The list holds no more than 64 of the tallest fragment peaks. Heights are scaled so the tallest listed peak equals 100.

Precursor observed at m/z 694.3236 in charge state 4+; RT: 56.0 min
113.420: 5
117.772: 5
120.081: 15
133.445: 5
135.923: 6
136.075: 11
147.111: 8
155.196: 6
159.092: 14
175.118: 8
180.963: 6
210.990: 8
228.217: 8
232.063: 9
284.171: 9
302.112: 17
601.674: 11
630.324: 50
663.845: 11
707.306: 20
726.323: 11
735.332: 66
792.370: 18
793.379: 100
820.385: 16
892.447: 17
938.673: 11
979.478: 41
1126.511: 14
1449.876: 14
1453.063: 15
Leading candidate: WDLEYLQENIGNGDFSVYSASTHK at M+1
Confidence in the match: probable
Theoretical neutral mass: 2772.2667 Da
Explained intensity: 71%
Bonds covered: 10 of 23
From protein: Hypoxia-inducible factor 1-alpha inhibitor (HIF1AN, Q9NWT6)
Species: Homo sapiens
Observed mass: 2773.265 Da (M+1 peak)
Explained peaks: 120.081: Imm-F | 136.075: Imm-Y | 147.111: y1 | 159.092: Imm-W | 284.171: y2 | 302.112: b2 | 630.324: y6 | 707.306: b5 | 726.323: y14-H2O^2+ | 735.332: y14^2+ | 793.379: y7 | 820.385: b6 | 892.447: y8 | 979.478: y9

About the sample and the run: Sample from Homo sapiens. enzyme=trypsin. Spectra were acquired by HCD fragmentation.